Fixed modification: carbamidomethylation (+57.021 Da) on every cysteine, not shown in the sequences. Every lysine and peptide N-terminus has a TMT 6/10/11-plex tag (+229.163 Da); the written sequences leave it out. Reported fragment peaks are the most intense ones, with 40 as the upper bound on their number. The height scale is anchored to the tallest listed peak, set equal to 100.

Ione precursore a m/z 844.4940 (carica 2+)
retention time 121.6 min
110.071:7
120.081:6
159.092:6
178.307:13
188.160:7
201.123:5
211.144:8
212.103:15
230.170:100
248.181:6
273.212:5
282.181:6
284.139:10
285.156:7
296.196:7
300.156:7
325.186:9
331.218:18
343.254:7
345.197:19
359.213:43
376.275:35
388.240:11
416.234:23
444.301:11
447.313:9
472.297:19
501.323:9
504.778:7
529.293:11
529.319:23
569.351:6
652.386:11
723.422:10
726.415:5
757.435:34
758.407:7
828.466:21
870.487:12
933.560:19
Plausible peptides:
1) ELPWPLAFEK [99%]
Molecular formula: C77[13C]8H128N14[15N]2O19
Mass error: -1.0 ppm
Bonds covered: 7 of 9
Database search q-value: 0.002
Assigned peaks: 230.170 is whole tag; 359.213 is b1; 376.275 is y1; 472.297 is b2; 933.560 is y6; 331.218 is a1; 444.301 is a2; 652.386 is y3; 723.422 is y4; 569.351 is b3; 282.181 is int. PLA; 120.081 is F immonium; 159.092 is W immonium

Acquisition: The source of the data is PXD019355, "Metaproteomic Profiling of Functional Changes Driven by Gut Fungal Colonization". Organism(s): Mus musculus. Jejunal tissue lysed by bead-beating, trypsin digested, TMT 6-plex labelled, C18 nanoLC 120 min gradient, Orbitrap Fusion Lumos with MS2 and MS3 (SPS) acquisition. Sample details: material: jejunal tissue. Digestion of the proteins employed trypsin. Fragmentation by HCD; spectra measured on Orbitrap Fusion Lumos.